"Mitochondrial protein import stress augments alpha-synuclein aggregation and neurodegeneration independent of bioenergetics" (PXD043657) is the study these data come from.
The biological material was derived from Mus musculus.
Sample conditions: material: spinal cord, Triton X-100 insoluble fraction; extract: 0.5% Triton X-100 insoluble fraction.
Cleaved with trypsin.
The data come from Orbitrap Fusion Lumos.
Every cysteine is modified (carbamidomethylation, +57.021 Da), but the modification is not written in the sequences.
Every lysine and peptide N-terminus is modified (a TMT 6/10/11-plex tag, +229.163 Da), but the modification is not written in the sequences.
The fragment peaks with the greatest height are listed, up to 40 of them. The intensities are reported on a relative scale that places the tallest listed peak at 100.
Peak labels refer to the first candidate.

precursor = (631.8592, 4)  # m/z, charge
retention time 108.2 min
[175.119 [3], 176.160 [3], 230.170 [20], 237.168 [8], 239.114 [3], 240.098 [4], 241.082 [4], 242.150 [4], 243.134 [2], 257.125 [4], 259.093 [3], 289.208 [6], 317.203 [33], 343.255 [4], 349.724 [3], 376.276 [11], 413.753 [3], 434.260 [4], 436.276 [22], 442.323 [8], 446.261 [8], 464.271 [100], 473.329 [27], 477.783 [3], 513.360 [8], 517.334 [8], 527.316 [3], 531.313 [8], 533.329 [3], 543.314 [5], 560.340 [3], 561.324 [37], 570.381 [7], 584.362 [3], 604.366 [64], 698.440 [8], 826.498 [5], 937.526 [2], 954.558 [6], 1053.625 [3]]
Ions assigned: 376.276 y1 +K, 473.329 y2 +P, 237.168 y2^2, 343.255 b1 +L, 442.323 b2 +V, 513.360 b3 +A, 570.381 b4 +G, 698.440 b5 +Q, 826.498 b6 +Q, 954.558 b7 +Q, 1053.625 b8 +V, 584.362 y3-18, 937.526 b7-17, 257.125 int AGQ, 230.170 whole tag
Candidate: LVAGQQQVLQQLEEEEPK
Conf.: secure
Modified residues: only the fixed ones; Chemical formula: C105[13C]8H188N26[15N]2O36; Backbone bonds with an ion: 10 of 17; Source protein: 1-phosphatidylinositol 4,5-bisphosphate phosphodiesterase beta-3 (Plcb3, P51432); Protein positions: 1150-1167; Residues whose order the peaks leave open: L9-E16